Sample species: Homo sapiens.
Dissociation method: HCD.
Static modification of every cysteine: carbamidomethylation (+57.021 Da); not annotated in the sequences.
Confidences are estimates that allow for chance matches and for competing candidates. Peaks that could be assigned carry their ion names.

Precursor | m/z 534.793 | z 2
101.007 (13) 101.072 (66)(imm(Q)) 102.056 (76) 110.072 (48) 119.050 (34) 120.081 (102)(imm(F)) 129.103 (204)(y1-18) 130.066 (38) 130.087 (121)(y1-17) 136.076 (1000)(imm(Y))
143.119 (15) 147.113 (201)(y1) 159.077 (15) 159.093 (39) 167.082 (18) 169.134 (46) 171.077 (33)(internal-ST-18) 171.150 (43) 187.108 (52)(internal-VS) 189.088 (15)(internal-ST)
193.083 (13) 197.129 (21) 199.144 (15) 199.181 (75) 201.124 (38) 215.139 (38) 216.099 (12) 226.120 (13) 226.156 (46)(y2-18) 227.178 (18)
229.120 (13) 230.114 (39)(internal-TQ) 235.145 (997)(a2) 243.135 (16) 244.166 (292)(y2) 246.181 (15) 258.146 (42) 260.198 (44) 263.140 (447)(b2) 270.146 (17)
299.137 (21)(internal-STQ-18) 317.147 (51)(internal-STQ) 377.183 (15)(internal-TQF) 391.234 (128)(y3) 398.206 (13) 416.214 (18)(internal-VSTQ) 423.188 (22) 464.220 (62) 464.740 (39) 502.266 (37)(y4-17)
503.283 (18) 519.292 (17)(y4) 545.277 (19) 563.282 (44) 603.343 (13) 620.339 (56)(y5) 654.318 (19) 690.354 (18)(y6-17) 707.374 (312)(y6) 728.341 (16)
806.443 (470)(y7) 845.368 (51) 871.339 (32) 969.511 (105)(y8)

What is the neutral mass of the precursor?
1067.571 Da, calculated as (m/z − 1.00728) × 2.

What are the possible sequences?
VYVSTQFPK - 99%

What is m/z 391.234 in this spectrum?
m/z: 391.234 | Ion: y3 | Description: the last 3 residues (FPK), charge 1+

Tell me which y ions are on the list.
y1, y2, y3, y4, y5, y6, y7 and y8.

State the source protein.
Aldehyde oxidase (AOX1, Q06278), residues 771 to 779.

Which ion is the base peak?
The identity of the m/z 136.076 peak is imm(Y): the immonium ion of tyrosine.